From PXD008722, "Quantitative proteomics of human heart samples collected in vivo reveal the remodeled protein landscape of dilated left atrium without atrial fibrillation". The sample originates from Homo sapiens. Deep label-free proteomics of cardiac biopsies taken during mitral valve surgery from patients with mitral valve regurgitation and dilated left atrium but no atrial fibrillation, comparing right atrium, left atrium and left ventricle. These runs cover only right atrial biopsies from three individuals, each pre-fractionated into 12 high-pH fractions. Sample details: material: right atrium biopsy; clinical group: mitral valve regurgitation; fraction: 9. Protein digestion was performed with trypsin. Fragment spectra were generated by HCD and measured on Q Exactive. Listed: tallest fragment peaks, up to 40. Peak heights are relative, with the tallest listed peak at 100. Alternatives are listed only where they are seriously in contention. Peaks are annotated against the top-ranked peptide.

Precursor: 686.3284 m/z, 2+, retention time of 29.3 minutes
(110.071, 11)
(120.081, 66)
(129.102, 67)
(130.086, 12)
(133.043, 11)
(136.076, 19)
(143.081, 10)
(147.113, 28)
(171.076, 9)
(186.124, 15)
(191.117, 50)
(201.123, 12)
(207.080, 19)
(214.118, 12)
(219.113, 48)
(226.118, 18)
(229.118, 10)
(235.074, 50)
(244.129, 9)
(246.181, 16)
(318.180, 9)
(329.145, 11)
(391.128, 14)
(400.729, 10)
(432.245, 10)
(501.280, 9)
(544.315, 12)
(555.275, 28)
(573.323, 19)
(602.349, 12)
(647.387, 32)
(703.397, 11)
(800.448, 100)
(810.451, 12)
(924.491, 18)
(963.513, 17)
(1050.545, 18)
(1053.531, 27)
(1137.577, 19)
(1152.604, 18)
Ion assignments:
129.102,y1-18
130.086,y1-17
136.076,Y immonium
147.113,y1
171.076,b2-64
207.080,a2
235.074,b2
246.181,y2
391.128,b4-18
400.729,y8^2
432.245,y4
555.275,PTGLAD internal
602.349,y6
703.397,y7
800.448,y8
963.513,y9
1050.545,y10
1137.577,y11
Candidate: M(ox)SSSYPTGLADVK
Confidence in the match: 0.99
Chemical formula: C58H94N14O22S | Precursor mass error: +2.5 ppm | Matched intensity: 51% | Backbone bonds with an ion: 9 of 12 | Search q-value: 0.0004 | Protein match: Pro-adrenomedullin (ADM, P35318) | Taxon: Homo sapiens | Stretches of unproven order: M1-S2, G8-L9, A10-D11
Likely co-fragmented peptide: AFVENYPQFKK, charge 2, m/z 685.86; its peaks: b2 219.113, b3 318.180, y5 647.387, y6 810.451, y7 924.491, y8 1053.531, y9 1152.604